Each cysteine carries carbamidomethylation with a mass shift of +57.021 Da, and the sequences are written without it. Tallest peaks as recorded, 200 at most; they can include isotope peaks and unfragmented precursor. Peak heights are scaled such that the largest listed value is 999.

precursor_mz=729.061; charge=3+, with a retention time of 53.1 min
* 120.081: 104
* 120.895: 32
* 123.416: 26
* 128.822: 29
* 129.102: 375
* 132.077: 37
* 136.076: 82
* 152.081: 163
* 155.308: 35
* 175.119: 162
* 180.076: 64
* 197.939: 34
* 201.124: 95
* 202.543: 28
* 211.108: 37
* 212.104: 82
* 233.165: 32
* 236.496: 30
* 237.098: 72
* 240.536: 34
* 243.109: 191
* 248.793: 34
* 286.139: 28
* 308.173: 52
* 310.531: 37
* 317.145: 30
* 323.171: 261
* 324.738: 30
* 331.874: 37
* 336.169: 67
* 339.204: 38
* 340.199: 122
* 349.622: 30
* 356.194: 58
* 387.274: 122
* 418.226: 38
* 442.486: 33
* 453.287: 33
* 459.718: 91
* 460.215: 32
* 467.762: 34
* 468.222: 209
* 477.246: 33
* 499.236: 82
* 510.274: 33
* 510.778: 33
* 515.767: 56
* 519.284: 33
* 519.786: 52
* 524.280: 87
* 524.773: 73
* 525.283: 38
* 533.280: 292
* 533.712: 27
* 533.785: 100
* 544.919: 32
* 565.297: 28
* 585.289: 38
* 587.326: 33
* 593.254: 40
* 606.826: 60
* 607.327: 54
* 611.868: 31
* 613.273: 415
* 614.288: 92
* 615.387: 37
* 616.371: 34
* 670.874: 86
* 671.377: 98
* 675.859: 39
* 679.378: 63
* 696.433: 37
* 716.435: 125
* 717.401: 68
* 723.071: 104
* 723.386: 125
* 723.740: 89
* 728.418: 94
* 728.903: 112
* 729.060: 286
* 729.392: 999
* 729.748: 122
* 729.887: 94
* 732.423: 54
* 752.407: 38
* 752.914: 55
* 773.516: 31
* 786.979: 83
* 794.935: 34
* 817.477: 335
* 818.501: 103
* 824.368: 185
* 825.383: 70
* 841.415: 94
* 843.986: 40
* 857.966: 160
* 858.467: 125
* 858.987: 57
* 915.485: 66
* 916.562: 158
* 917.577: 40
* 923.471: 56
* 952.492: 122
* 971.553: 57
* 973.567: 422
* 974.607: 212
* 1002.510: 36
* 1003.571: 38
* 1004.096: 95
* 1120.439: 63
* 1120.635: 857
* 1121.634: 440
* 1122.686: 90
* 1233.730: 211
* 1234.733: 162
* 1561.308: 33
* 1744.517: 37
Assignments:
1120.635 y10
1121.634 y10 iso1
973.567 y9
613.273 b5
817.477 y7
533.280 b9 2+
1233.730 y11
468.222 b8-NH3 2+
824.368 b7
152.081 a1
175.119 y1
1234.733 y11 iso1
916.562 y8
716.435 y6
723.386 prec-NH3 3+
340.199 int. PNK
387.274 y3
723.071 prec-H2O 3+
120.081 imm F
533.785 b9 2+ iso1
201.124 int. VT
524.280 b9-H2O 2+
212.104 int. NP
136.076 imm Y
499.236 b4
524.773 b9-NH3 2+
237.098 b2
336.169 b3
180.076 b1
606.826 b10 2+
607.327 b10 2+ iso1
308.173 a3
843.986 y15 2+
675.859 b12-H2O 2+
1003.571 y18 2+
615.387 y5
453.287 int. PNKI
Best hit: [+42.0106]-HGVYNPNKIFGVTTLDIVR
Estimated probability: 99%
Mods: acetylation on the N-terminus
Calculated monoisotopic mass: 2184.1691 Da
Intensity explained: 48%

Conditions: Organism of origin: Homo sapiens. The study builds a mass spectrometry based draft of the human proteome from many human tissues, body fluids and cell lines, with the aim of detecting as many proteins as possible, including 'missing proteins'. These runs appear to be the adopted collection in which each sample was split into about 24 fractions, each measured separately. Digested with trypsin. These are HCD spectra.